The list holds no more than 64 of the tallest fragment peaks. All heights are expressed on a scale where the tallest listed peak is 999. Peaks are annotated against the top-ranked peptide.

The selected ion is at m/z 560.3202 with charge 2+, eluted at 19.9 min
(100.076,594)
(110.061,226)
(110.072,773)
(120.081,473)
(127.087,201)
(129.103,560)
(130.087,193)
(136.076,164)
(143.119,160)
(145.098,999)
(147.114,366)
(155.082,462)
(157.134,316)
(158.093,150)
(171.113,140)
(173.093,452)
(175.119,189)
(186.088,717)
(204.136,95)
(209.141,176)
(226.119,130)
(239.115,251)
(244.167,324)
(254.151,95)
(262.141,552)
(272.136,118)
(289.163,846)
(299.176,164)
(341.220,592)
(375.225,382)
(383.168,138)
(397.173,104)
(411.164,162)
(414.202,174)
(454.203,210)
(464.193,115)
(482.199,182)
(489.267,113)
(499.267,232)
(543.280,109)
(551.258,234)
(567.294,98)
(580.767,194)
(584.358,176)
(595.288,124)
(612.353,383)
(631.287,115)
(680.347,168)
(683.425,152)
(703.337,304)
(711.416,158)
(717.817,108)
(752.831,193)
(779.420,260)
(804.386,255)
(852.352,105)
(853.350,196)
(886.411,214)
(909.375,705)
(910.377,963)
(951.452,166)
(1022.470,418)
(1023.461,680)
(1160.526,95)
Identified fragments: 147.114 is y1+, 244.167 is y2+, 341.220 is y3+, 680.347 is b6+, 779.420 is b7+, 129.103 is y1-H2O+, 130.087 is y1-NH3+, 136.076 is imm(Y)
Candidates, best first:
* KGYVTMVPPK (confidence 90%)
Molecular formula: C52H86N12O13S
Cleavages seen: 4 of 9
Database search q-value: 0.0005

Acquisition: Taxonomy: Saccharomyces cerevisiae. Sample details: material: mitochondria; genotype: wild type; method: Orbitrap Exploris 480, DDA positive mode. Protease used: trypsin. Fragmentation: HCD.